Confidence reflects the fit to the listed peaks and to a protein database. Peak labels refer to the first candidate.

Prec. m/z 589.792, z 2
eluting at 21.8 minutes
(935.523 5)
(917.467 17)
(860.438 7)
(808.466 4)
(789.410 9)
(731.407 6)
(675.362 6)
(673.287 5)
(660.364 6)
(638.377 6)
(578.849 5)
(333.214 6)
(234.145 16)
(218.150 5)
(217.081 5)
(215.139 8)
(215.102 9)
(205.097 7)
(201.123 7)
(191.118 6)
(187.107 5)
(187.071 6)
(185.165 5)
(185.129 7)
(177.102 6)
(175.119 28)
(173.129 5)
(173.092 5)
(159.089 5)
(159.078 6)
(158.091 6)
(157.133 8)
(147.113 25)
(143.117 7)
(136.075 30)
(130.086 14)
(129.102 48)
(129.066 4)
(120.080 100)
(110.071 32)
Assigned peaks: 120.080 = F immonium, 129.066 = GA internal, 129.102 = y1-H2O+, 130.086 = y1-NH3+, 147.113 = y1+, 177.102 = GF-CO internal, 187.107 = VS internal, 205.097 = GF internal, 234.145 = y2+, 333.214 = y3+, 675.362 = y6+, 789.410 = y7+, 860.438 = y8+, 917.467 = y9+
Leading candidate: GGFGANNDLVSK
P(correct): 0.99
Mods: none
Formula: C50H79N15O18
Calculated mass: 1177.5728 Da
Share of listed intensity explained: 55%
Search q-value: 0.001
Measured neutral mass: 1177.569 Da

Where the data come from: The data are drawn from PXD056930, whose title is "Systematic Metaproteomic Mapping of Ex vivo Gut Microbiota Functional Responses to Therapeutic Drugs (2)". Sample conditions: organism: human gut metagenome; material: feces (ex vivo cultured gut microbiota). For digestion, trypsin was used. Instrument: Orbitrap Exploris 480 (fragmentation by HCD).